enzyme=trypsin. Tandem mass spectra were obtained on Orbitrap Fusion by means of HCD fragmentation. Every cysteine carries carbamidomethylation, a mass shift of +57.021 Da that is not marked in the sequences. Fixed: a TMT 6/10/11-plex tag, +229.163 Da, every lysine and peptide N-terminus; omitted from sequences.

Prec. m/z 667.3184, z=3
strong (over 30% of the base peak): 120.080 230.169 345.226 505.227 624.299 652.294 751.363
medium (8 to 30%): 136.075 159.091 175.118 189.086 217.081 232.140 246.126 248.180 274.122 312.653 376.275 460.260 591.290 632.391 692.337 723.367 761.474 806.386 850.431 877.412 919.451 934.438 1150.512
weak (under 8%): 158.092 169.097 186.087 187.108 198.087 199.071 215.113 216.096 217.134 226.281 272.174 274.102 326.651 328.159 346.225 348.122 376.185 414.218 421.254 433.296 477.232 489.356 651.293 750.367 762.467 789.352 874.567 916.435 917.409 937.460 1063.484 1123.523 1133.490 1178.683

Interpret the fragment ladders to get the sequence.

Taking the precursor at m/z 667.3184 with its charge of 3+, we get a neutral mass of 1998.933 Da.

y ions, from the C-terminus, starting at water plus a proton (19.018):
y1 175.118: +156.100 = R
y2 232.140: +57.022 = G
y3 345.226: +113.086 = L/I
y5 591.290: +246.064 = perhaps D + M (order unknown)
y6 692.337: +101.047 = T
y7 806.386: +114.049 = N
y8 877.412: +71.026 = A
y9 934.438: +57.026 = G
y10 1063.484: +129.046 = E
y11 1150.512: +87.028 = S
From the last y ion to the whole peptide (MH+): 849.43 = residues not identified by this step

For the b series, read from the N-terminus and start from a proton (1.007):
b2 505.227: +504.220 = perhaps C(+57.02) + D, after taking off the terminal +229.16 (order unknown)
b3 652.294: +147.067 = F
b4 751.363: +99.069 = V
b5 850.431: +99.068 = V
b6 937.460: +87.029 = S
b? 1123.523: +186.063 = perhaps W, or A + D, or E + G (order unknown)

Partial sequence: <gap 504.220>FVVSEGANT<gap 246.064>LGR. L is written for L/I.

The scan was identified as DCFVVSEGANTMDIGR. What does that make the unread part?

504.220: (tmt)-DC(cam), 504.221 by calculation
246.064: MD, 246.067 by calculation
The whole peptide comes to 1998.934 Da, against 1998.933 measured.

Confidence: 99%
Matched peaks: 175.118 (y1); 232.140 (y2); 345.226 (y3); 591.290 (y5); 692.337 (y6); 806.386 (y7); 877.412 (y8); 934.438 (y9); 1063.484 (y10); 1150.512 (y11); 505.227 (b2); 652.294 (b3); 751.363 (b4); 850.431 (b5); 937.460 (b6); 1123.523 (b8); 158.092 (y1-NH3); 215.113 (y2-NH3); 789.352 (y7-NH3); 916.435 (y9-H2O); 917.409 (y9-NH3); 1133.490 (y11-NH3); 919.451 (b6-H2O); 477.232 (a2); 624.299 (a3); 723.367 (a4); 169.097 (int(VS-H2O)); 186.087 (int(AN)); 187.108 (int(VS)); 189.086 (int(SE-CO)); 198.087 (int(NT-H2O)); 199.071 (int(SE-H2O)); 216.096 (int(NT)); 217.081 (int(SE)); 274.102 (int(SEG)); 348.122 (int(TMD)); 120.080 (imm(F)); 230.169 (whole tag)